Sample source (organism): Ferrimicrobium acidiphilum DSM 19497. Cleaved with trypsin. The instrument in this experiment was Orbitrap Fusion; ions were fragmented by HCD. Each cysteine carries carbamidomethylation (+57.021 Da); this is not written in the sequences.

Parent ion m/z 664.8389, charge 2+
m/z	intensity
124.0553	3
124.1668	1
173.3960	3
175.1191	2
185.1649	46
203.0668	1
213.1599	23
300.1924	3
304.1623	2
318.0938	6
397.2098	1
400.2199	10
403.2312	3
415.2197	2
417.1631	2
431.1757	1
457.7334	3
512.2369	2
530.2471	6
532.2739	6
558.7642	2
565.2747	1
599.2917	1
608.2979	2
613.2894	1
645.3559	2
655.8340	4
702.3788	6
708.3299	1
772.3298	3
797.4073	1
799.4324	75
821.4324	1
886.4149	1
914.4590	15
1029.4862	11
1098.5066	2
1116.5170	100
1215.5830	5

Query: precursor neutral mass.
Mass (neutral) 1327.663 Da, computed as (m/z − 1.00728) × 2.

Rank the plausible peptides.
LVSDDPGLEVER
Chance of being right: 99%

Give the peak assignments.
175.1191 is y1, 185.1649 is a2, 203.0668 is int(SD), 213.1599 is b2, 300.1924 is b3, 304.1623 is y2, 318.0938 is int(SDD), 397.2098 is b4-H2O, 400.2199 is y7^2+, 403.2312 is y3, 415.2197 is b4, 417.1631 is int(VSDD), 457.7334 is y8^2+, 512.2369 is b5-H2O, 530.2471 is b5, 532.2739 is y4, 558.7642 is y10^2+, 599.2917 is y11-H2O^2+, 608.2979 is y11^2+, 645.3559 is y5, 655.8340 is parent-H2O^2+, 702.3788 is y6, 797.4073 is b8, 799.4324 is y7, 914.4590 is y8, 1029.4862 is y9, 1098.5066 is y10-H2O, 1116.5170 is y10, 1215.5830 is y11

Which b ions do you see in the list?
b2, b3, b4, b5 and b8.